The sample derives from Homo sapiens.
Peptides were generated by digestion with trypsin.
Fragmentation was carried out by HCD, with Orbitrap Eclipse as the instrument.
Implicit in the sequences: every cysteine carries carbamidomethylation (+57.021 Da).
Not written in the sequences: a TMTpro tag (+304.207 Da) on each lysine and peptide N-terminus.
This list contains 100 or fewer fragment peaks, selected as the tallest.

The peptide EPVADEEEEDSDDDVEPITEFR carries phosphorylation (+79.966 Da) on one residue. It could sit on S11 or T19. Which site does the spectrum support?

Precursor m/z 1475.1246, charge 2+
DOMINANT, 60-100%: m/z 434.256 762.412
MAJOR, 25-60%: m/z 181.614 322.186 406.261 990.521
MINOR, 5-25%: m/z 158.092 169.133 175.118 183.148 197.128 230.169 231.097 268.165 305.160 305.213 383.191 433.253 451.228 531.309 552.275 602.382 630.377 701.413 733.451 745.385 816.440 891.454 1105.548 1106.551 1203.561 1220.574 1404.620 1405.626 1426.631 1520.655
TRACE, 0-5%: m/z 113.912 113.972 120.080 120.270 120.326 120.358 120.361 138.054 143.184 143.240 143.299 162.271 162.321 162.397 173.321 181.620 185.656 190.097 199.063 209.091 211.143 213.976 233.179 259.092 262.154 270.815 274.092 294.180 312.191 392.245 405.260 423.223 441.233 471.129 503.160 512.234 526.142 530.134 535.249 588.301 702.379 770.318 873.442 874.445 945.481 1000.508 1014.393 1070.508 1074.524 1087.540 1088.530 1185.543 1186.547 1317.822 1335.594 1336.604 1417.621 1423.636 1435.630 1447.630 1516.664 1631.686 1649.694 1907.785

S11 is the site: EPVADEEEEDS[+79.9663]DDDVEPITEFR. S11 fits y6 at 762.412, y8 at 990.521 and y9 at 1105.548; the alternative, T19, fails to.

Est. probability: 99%
Assignments: Imm-F = 120.080, y1-NH3 = 158.092, int. PV-CO = 169.133, y1 = 175.118, int. PI-CO = 183.148, int. PV = 197.128, int. PI = 211.143, int. TE = 231.097, int. EE = 259.092, int. PVA = 268.165, int. PIT-H2O = 294.180, y2-NH3 = 305.160, intact tag = 305.213, int. PIT = 312.191, y2 = 322.186, int. PVAD = 383.191, a1 = 406.261, b1 = 434.256, int. EPIT = 441.233, y3 = 451.228, int. DEEE = 503.160, int. PVADE = 512.234, b2 = 531.309, y4-NH3 = 535.249, y4 = 552.275, int. PITEF = 588.301, a3 = 602.382, b3 = 630.377, b4 = 701.413, y6-NH3 = 745.385, y6 = 762.412, b5 = 816.440, y7-H2O = 873.442, y7 = 891.454, b6 = 945.481, y8 = 990.521, b7 = 1074.524, y9-H2O = 1087.540, y9-NH3 = 1088.530, y9 = 1105.548, y9 13C = 1106.551, b8 = 1203.561, y10 = 1220.574, y11 = 1335.594, y11 13C = 1336.604, y12-H3PO4 = 1404.620, y12-H3PO4 13C = 1405.626, b10 = 1447.630, b11-H3PO4 = 1516.664, b12-H3PO4 = 1631.686